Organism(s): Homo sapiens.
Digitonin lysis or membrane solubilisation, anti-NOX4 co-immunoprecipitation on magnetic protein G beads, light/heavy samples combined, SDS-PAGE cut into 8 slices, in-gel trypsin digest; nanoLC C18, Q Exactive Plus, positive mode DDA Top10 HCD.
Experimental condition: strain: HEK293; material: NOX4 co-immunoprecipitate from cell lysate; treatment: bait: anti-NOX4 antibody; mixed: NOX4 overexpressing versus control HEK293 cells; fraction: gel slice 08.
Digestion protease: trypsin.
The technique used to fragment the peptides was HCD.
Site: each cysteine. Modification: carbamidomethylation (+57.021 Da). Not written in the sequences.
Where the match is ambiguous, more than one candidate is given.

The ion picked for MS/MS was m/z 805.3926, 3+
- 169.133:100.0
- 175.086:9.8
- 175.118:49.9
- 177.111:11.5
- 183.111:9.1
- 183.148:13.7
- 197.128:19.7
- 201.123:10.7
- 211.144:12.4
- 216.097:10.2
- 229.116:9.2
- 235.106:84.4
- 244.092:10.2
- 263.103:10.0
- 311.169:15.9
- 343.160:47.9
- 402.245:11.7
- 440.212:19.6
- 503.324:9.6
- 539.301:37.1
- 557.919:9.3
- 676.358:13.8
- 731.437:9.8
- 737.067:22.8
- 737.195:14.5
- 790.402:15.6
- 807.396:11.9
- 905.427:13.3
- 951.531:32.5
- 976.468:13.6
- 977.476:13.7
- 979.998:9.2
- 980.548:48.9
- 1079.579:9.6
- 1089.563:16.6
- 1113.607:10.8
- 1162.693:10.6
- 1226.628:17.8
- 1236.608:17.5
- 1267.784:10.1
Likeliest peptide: DFPVNEVFTQFLADNHHQVR at M+1, 90%
Calculated mass: 2412.1611 Da | Matched intensity: 46%
Fragment assignments: y(1) 175.118, a(2) 235.106, b(2) 263.103, int PVN 311.169, int VNE 343.160, y(3) 402.245, int PVNE 440.212, y(4) 539.301, y(5) 676.358, y(6) 790.402, y(7) 905.427, y(8) 976.468, y(8) iso1 977.476, y(9) 1089.563, y(10) 1236.608